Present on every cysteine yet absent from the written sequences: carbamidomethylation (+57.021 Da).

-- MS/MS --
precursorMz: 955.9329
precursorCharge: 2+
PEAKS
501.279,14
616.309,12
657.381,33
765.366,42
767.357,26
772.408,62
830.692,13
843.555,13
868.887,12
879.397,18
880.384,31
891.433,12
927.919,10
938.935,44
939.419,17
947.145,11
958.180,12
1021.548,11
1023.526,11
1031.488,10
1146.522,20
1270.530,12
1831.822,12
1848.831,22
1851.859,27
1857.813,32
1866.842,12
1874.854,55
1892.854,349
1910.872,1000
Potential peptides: {"VLQGMVDDGSDDRPAGTR + a sodium ion in place of a proton (+21.982 Da) (site open)": "40%"}
Precursor neutral mass: 1909.851 Da
What each peak is:
m/z 1910.872: parent
m/z 772.408: y(7)
m/z 765.366: b(7)
m/z 657.381: y(6)
m/z 880.384: b(8)
m/z 1146.522: y(11)
m/z 501.279: y(5)
m/z 868.887: b(17)²⁺
m/z 1031.488: y(10)

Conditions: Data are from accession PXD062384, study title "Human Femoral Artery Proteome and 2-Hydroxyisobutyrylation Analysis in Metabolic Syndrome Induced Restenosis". Sampled organism(s): Homo sapiens. Proteolysis: trypsin. Spectra from timsTOF Pro. The software merged each recognised isotope cluster into one peak at charge 1.